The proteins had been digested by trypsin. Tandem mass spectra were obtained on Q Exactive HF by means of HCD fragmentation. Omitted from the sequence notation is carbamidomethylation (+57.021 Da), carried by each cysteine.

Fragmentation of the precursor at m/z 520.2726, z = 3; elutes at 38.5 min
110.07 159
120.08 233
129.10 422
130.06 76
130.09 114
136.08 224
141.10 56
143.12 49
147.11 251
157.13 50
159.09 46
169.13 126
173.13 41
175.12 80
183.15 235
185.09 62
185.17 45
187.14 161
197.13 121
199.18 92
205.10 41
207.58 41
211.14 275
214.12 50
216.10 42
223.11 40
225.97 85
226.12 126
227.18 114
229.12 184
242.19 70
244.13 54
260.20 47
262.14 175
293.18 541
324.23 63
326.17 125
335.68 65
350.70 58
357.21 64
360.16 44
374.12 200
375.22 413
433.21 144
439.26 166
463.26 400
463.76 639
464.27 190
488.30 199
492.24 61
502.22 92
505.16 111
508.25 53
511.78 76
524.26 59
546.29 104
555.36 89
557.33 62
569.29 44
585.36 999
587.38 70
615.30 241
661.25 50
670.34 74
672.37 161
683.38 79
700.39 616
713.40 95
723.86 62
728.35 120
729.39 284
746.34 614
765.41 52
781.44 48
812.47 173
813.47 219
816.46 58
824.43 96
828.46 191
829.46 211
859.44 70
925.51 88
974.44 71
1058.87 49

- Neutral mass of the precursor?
  1557.796 Da, the result of (m/z minus 1.00728) times 3.

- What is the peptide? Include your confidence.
  - LKDEEMIDPILDK (firm)

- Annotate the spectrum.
  147.11 (y1) | 262.14 (y2) | 375.22 (y3) | 488.30 (y4) | 585.36 (y5) | 293.18 (y5++) | 700.39 (y6) | 350.70 (y6++) | 813.47 (y7) | 242.19 (b2) | 357.21 (b3) | 615.30 (b5) | 746.34 (b6) | 974.44 (b8) | 129.10 (y1-H2O) | 130.09 (y1-NH3) | 244.13 (y2-H2O) | 183.15 (int PI-CO) | 199.18 (int IL-CO) | 211.14 (int PI) | 227.18 (int IL) | 229.12 (int ID) | 324.23 (int PIL) | 326.17 (int IDP) | 360.16 (int MID) | 374.12 (int DEE) | 439.26 (int IDPI) | 505.16 (int DEEM)

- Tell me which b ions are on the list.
  b2, b3, b5, b6 and b8.

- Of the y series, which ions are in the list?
  y1, y2, y3, y4, y5, y6 and y7.